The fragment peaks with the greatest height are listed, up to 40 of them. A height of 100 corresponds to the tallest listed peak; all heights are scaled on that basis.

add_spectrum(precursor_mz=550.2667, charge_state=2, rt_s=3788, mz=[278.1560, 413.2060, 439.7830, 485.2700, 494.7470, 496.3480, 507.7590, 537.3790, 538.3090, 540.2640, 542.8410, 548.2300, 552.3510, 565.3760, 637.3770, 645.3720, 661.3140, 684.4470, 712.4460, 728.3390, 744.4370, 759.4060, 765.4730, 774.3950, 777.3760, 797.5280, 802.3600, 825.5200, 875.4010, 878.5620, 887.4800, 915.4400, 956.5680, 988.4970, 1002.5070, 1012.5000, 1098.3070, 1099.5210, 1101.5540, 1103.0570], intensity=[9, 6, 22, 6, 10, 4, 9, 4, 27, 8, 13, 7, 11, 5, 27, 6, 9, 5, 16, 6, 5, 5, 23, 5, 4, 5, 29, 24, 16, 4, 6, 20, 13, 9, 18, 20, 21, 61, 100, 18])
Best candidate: SPLDFMRSF 0.90
Mods: none
Calculated monoisotopic mass: 1098.5168 Da
Precursor mass error: +1.8 ppm
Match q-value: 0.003
Protein: Tigger transposable element-derived protein 5 (TIGD5, Q53EQ6)
Protein positions: 444-452
Precursor neutral mass: 1098.519 Da
Order taken from the database: M6-F9
Labelled peaks: y4 540.26, y6 802.36, y7 915.44, y8 1012.50, b4 413.21, parent 1099.52

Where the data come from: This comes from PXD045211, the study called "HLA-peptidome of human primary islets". The sample was obtained from Homo sapiens. Sample details: material: pancreatic islets; clinical group: non-diabetic donor; treatment: none (untreated); extract: HLA class I-bound peptides (W6/32 immunoprecipitation). Enzyme field: none; sample not digested. Instrument of acquisition: timsTOF SCP.